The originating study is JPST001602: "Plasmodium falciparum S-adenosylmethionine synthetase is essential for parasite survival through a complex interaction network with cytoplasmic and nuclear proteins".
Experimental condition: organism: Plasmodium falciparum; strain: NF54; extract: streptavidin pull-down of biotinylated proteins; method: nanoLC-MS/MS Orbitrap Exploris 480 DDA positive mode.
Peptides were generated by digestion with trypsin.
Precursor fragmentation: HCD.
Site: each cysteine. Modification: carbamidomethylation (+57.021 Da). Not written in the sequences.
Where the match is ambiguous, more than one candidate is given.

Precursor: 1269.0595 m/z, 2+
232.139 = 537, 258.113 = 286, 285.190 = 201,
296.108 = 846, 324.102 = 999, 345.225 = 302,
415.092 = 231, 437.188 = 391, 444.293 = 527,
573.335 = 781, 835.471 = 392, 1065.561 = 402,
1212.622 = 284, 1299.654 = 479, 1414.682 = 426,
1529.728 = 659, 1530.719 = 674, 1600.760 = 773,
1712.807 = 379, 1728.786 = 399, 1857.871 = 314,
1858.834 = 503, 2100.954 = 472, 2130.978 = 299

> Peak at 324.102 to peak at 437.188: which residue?
A gap of 113.086 fits leucine or isoleucine (L/I), residue mass 113.084.

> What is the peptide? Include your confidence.
CYLNEEQADDSFETYVEVLGR (0.99)

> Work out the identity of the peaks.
{"y2": 232.139, "y3": 345.225, "y4": 444.293, "y5": 573.335, "y7": 835.471, "y9": 1065.561, "y10": 1212.622, "y11": 1299.654, "y12": 1414.682, "y13": 1529.728, "y14": 1600.760, "y15": 1728.786, "y16": 1857.871, "y18": 2100.954, "b2": 324.102, "b3": 437.188, "a2": 296.108, "y13 isotope": 1530.719}

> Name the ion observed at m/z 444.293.
The signal at m/z 444.293 is annotated y4: the last 4 residues (VLGR), charge 1+.

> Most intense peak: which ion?
m/z 324.102 corresponds to b2, i.e. the first 2 residues (CY), charge 1+.

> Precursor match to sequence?
Calculation gives m/z 1269.0605, hence an error of -0.8 ppm.